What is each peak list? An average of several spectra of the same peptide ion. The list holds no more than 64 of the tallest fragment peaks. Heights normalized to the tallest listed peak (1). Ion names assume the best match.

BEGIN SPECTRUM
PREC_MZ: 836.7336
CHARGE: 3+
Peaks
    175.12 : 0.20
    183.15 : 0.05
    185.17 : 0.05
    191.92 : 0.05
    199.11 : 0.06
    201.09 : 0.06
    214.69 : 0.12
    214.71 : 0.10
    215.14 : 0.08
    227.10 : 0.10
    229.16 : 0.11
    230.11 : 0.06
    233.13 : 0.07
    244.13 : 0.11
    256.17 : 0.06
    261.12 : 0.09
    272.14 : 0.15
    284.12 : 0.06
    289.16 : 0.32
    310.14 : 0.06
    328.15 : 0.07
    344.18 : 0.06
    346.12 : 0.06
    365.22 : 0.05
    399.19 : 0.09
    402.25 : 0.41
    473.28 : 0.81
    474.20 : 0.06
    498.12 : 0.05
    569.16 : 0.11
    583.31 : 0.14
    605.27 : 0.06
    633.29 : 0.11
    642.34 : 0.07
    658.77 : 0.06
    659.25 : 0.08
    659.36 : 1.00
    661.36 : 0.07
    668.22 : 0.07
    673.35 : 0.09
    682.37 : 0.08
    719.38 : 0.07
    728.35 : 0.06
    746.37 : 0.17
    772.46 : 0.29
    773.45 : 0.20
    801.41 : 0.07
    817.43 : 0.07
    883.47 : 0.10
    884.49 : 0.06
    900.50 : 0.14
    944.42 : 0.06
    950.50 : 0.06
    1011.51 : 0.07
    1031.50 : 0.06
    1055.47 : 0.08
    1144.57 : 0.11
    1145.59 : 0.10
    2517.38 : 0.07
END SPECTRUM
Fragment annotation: 175.12 is y1, 199.11 is int(PE-CO), 227.10 is int(PE), 233.13 is a2, 244.13 is int(TAA), 256.17 is int(AAL), 261.12 is b2, 272.14 is y2-NH3, 289.16 is y2, 310.14 is int(PET-H2O), 328.15 is int(PET), 346.12 is int(TDE), 399.19 is int(PETA), 402.25 is y3, 473.28 is y4, 583.31 is int(PETAAL), 633.29 is b6, 642.34 is y5-NH3, 659.36 is y5, 728.35 is b7-H2O, 746.37 is b7, 883.47 is y7-NH3, 884.49 is y7-NH3 iso1, 900.50 is y7, 1144.57 is y9, 1145.59 is y9 iso1
Call: YPETAALVAD[+45.9877]WTDEQIWALNR
Probability: 99%
Close rivals: nothing close
Modified residues: methylthio (MMTS) blocking on D10 | Calculated mass: 2507.1791 Da | Matched intensity: 64% | Order not fixed by the main ion series: Y1-P2, E3-A6, V8-T12, D13-E14, Q15-I16

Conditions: The sample originates from Escherichia coli. How were the ions fragmented? By HCD.